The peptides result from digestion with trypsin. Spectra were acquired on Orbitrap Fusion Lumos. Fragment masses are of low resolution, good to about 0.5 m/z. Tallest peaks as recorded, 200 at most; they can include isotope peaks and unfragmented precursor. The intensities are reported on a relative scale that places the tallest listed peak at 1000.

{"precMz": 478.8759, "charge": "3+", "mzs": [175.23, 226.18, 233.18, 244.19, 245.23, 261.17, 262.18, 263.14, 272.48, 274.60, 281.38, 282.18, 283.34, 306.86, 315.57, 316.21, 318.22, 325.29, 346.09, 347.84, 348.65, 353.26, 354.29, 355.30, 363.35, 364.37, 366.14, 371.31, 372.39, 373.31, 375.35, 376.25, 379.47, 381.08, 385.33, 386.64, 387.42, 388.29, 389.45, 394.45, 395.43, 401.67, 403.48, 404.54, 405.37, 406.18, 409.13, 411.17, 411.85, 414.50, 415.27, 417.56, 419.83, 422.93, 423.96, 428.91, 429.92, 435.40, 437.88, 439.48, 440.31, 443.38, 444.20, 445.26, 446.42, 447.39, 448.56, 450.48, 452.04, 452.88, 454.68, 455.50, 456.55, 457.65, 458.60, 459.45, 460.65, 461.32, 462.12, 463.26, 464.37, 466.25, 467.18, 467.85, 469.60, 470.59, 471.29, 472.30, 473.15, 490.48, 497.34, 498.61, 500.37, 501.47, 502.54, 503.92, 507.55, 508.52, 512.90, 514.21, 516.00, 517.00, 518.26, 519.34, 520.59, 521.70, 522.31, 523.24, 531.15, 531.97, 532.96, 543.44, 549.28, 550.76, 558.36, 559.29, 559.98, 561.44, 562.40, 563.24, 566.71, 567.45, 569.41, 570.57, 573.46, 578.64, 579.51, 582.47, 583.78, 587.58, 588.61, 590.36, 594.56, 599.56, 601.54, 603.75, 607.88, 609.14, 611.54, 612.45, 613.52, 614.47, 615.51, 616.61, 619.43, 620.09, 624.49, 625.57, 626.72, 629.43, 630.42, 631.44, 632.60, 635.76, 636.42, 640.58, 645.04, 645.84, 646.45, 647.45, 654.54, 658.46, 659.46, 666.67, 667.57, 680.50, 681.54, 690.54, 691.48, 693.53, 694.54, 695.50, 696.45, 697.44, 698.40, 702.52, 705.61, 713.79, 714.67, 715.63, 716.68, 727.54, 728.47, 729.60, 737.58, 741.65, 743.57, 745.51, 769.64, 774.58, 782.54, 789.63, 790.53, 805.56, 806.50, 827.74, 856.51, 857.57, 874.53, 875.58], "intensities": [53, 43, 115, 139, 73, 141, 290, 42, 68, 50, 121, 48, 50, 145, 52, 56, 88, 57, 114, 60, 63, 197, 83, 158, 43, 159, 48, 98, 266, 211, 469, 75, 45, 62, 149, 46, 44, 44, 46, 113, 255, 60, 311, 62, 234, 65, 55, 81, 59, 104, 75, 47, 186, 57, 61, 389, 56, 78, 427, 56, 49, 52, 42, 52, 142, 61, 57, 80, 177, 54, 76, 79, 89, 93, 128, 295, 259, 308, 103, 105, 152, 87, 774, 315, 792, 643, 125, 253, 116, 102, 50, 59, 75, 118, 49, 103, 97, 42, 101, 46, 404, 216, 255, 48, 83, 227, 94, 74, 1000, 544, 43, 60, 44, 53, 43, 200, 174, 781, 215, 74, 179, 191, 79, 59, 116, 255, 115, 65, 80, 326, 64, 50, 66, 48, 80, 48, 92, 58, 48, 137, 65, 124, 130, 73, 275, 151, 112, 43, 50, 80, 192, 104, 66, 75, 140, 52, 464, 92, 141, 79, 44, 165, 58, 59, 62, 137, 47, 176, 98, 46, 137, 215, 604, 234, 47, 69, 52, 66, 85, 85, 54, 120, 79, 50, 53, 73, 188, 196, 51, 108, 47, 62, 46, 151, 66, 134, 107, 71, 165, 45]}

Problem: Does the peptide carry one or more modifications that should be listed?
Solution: No modification to report.

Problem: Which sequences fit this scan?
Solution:
1. ERGDGDDEWLDK - 0.99

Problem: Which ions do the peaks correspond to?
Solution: b9++ = 531.15; y4+ = 561.44; y3+ = 375.35; b11++ = 645.04; b8++ = 437.88; b8-H2O++ = 428.91; b10++ = 587.58; y6++ = 403.48; y2+ = 262.18; y4+ iso1 = 562.40; b7+ = 745.51; b6+ = 630.42; y5+ = 690.54; b8+ = 874.53; y6+ = 805.56; b6+ iso1 = 631.44; y5+ iso1 = 691.48; y3+ iso1 = 376.25; y6+ iso1 = 806.50; b8+ iso1 = 875.58

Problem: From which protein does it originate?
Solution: 3-hydroxyisobutyryl-CoA hydrolase (SELMODRAFT_86180, D8R690), residues 239 to 250; number of other genes with the same peptide: 1.

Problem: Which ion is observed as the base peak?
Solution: You are looking at b9++ at m/z 531.15, which corresponds to the first 9 residues (ERGDGDDEW), charge 2+.